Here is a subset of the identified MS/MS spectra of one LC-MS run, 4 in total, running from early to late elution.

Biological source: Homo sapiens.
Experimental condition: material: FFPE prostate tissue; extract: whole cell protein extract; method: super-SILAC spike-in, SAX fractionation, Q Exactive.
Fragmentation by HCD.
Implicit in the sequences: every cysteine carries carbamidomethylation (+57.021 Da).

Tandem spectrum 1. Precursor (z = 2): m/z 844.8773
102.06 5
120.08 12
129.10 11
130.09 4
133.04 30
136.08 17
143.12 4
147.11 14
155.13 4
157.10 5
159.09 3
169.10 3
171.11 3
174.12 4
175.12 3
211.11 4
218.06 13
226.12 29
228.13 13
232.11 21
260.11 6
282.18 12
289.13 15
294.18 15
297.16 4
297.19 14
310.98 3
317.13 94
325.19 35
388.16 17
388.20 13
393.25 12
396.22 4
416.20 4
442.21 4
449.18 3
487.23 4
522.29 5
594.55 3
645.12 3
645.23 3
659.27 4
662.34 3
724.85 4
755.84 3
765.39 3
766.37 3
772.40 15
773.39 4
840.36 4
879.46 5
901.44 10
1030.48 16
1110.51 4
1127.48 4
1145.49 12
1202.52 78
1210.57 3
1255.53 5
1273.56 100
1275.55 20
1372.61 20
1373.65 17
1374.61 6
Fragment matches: 147.11 y1 +K; 294.18 y2 +F; 393.25 y3 +V; 522.29 y4 +E; 772.40 y6 +SY; 901.44 y7 +E; 1030.48 y8 +E; 1145.49 y9 +D; 1202.52 y10 +G; 1273.56 y11 +A; 1372.61 y12 +V; 157.10 b2 +VG; 317.13 b3 +C; 416.20 b4 +V; 487.23 b5 +A; 659.27 b7 +GD; 130.09 y1-NH3; 442.21 y7-H2O²⁺; 1127.48 y9-H2O; 1255.53 y11-H2O; 129.10 a2; 289.13 a3; 388.20 a4; 143.12 internal VA-CO; 171.11 internal VA; 218.06 internal GC; 228.13 internal VAG; 232.11 internal CV-CO; 260.11 internal CV; 102.06 Imm-E; 120.08 Imm-F; 133.04 Imm-C(cam); 136.08 Imm-Y
Best match: VGCVAGDEESYEVFK
How sure: 0.99
Alternative assignments: none found
Modified residues: only the fixed ones
Explained intensity: 72%

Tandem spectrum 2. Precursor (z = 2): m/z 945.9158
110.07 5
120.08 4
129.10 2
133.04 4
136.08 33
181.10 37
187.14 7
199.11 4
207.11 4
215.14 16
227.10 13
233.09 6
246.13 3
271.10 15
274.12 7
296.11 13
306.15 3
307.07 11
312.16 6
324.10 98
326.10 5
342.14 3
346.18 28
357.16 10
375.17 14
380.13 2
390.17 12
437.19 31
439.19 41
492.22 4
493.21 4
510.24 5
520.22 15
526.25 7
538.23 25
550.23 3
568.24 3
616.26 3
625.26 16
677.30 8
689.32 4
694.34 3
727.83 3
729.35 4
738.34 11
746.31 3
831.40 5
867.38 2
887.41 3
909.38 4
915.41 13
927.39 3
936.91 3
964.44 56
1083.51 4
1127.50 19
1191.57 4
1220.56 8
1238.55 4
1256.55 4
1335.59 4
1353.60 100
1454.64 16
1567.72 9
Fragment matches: 271.10 y2 +HN[Deamidated]; 342.14 y3 +A; 439.19 y4 +P; 568.24 y5 +E; 625.26 y6 +G; 738.34 y7 +L; 867.38 y8 +E; 964.44 y9 +P; 1127.50 y10 +Y; 1256.55 y11 +E; 1353.60 y12 +P; 677.30 y12²⁺; 1454.64 y13 +T; 727.83 y13²⁺; 1567.72 y14 +L; 324.10 b2 +YC; 437.19 b3 +L; 538.23 b4 +T; 927.39 b7 +PEY; 550.23 y5-H2O; 1335.59 y12-H2O; 520.22 b4-H2O; 909.38 b7-H2O; 296.11 a2; 510.24 a4; 936.91 precursor-H2O²⁺; 181.10 internal TP-H2O; 187.14 internal LT-CO; 199.11 internal TP; 215.14 internal LT; 227.10 internal PE; 246.13 internal CL-CO; 274.12 internal CL; 306.15 internal PAH; 357.16 internal CLT-H2O; 375.17 internal CLT; 390.17 internal PEY; 526.25 internal PELGE; 616.26 internal PEYPE; 729.35 internal PEYPEL; 110.07 Imm-H; 133.04 Imm-C(cam); 136.08 Imm-Y
Best match: YCLTPEYPELGEPAHN[Deamidated]
How sure: 0.99
Alternative assignments: none found
Modified residues: deamidation on N16
Explained intensity: 85%

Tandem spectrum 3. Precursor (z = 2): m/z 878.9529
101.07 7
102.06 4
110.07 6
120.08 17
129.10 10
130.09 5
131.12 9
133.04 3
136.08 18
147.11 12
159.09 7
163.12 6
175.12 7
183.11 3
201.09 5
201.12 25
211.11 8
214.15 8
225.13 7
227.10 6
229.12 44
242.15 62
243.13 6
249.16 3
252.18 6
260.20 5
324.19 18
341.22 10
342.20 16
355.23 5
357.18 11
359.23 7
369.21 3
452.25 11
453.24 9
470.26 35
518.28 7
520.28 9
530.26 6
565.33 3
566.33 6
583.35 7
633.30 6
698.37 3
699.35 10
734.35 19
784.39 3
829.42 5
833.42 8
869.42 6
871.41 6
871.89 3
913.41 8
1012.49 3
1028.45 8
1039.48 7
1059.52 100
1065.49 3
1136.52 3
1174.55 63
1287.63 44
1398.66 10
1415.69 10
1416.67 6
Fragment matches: 147.11 y1 +K; 260.20 y2 +I; 518.28 y4 +EE; 633.30 y5 +D; 734.35 y6 +T; 833.42 y7 +V; 1059.52 y9 +PE; 530.26 y9²⁺; 1174.55 y10 +D; 1287.63 y11 +I; 1415.69 y12 +Q; 229.12 b2 +EV; 342.20 b3 +L; 470.26 b4 +Q; 583.35 b5 +I; 698.37 b6 +D; 129.10 y1-H2O; 130.09 y1-NH3; 1398.66 y12-NH3; 699.35 y12-H2O²⁺; 211.11 b2-H2O; 324.19 b3-H2O; 452.25 b4-H2O; 453.24 b4-NH3; 565.33 b5-H2O; 566.33 b5-NH3; 102.06 a1; 201.12 a2; 214.15 internal LQ-CO; 225.13 internal EI-H2O; 227.10 internal PE; 242.15 internal LQ; 243.13 internal EI; 341.22 internal VLQ; 355.23 internal LQI; 357.18 internal QID; 101.07 Imm-Q
Best match: EVLQIDPEVTDEEIK
How sure: 0.99
Alternative assignments: none found
Modified residues: none
Explained intensity: 79%

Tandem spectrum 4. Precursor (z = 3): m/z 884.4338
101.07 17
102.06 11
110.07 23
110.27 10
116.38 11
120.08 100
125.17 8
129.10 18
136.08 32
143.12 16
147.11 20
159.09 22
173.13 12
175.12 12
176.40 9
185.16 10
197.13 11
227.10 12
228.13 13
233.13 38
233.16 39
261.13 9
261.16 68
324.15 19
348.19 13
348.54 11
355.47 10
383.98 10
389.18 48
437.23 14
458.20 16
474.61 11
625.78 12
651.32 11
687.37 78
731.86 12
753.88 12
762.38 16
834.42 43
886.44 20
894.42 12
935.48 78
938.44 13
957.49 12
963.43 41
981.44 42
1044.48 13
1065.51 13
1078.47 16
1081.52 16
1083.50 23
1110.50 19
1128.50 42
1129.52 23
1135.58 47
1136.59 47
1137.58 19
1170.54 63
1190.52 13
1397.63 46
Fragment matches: 147.11 y1 +K; 261.16 y2 +N; 348.19 y3 +S; 687.37 y6 +PEL; 834.42 y7 +F; 935.48 y8 +T; 1135.58 y10 +SI; 762.38 y13²⁺ +PYQ; 324.15 b2 +WH; 437.23 b3 +I; 651.32 b5 +VD; 894.42 b7 +DQ; 981.44 b8 +S; 1128.50 b9 +F; 129.10 y1-H2O; 753.88 y13-NH3²⁺; 963.43 b8-H2O; 1110.50 b9-H2O; 227.10 internal PE; 233.13 internal PY-CO; 261.13 internal PY; 389.18 internal PYQ; 101.07 Imm-Q; 102.06 Imm-E; 110.07 Imm-H; 120.08 Imm-F; 136.08 Imm-Y; 159.09 Imm-W; 1136.59 y10+i
Best match: WHIVDDQSFPYQSITFPELSNK
How sure: 0.99
Alternative assignments: none found
Modified residues: none
Explained intensity: 65%